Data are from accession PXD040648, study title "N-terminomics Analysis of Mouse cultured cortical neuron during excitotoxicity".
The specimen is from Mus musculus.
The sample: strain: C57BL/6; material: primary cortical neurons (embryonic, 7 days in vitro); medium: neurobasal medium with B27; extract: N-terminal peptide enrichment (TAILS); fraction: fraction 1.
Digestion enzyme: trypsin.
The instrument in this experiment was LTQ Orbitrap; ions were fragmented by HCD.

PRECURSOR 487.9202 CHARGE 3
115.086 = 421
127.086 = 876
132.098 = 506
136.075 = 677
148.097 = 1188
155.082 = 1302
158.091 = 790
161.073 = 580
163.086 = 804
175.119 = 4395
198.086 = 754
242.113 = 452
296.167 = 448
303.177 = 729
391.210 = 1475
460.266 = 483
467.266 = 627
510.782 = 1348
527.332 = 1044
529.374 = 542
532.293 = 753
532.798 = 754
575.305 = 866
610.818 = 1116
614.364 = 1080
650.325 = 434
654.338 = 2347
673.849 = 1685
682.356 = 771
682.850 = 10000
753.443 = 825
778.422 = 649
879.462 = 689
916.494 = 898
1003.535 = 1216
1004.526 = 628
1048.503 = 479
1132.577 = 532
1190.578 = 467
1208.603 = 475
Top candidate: PGSAESYRSPLAAR - 99%
Molecular formula: C62H100N20O21; Monoisotopic mass: 1460.7372 Da; Matched intensity: 70%; Cleavages seen: 9 of 13; Source protein: Adenylosuccinate lyase (Adsl, P54822); Protein positions: 7-20; Observed mass: 1460.739 Da; Specificity: one end was not made by the enzyme
What each peak is:
- 682.850: y13 2+
- 175.119: y1
- 654.338: y12 2+
- 673.849: y13-H2O 2+
- 510.782: y9 2+
- 155.082: b2
- 1003.535: y9-NH3
- 610.818: y11 2+
- 614.364: y6
- 527.332: y5
- 916.494: y8-NH3
- 127.086: a2
- 575.305: y10 2+
- 753.443: y7-NH3
- 158.091: y1-NH3
- 136.075: imm Y
- 467.266: y8 2+
- 1132.577: y10-NH3
- 242.113: b3